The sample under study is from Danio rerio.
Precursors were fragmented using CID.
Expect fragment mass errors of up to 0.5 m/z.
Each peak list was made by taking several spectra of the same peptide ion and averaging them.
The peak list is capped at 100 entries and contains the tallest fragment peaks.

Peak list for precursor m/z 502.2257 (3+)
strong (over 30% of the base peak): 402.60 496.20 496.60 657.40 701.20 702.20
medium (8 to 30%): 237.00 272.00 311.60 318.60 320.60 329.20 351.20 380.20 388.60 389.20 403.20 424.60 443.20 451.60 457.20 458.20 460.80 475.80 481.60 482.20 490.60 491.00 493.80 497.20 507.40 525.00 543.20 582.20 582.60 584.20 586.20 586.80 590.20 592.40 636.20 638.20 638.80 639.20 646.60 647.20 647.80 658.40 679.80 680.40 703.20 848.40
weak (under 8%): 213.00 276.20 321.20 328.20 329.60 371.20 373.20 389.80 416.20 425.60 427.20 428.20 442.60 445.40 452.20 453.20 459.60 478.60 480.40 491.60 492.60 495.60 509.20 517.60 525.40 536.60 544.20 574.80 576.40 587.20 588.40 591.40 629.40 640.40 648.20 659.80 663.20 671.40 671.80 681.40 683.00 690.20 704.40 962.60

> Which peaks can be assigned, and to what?
328.20 b3
329.20 b6^2
351.20 y5^2
402.60 b7^2
424.60 y6^2
457.20 y3
481.60 y7^2
496.20 precursor-H2O^3
543.20 b5
544.20 b5 13C
586.20 y4
647.20 y10^2
657.40 b6
658.40 b6 13C
679.80 b11^2
701.20 y5
702.20 y5 13C
848.40 y6

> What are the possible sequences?
LVDSQNFDEYM(ox)K, confident, 99%

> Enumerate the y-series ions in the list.
y3, y4, y5, y6, y7 and y10.

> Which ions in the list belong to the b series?
b3, b5, b6, b7 and b11.

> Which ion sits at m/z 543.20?
m/z 543.20 is labelled b5, which refers to the first 5 residues (LVDSQ), charge 1+.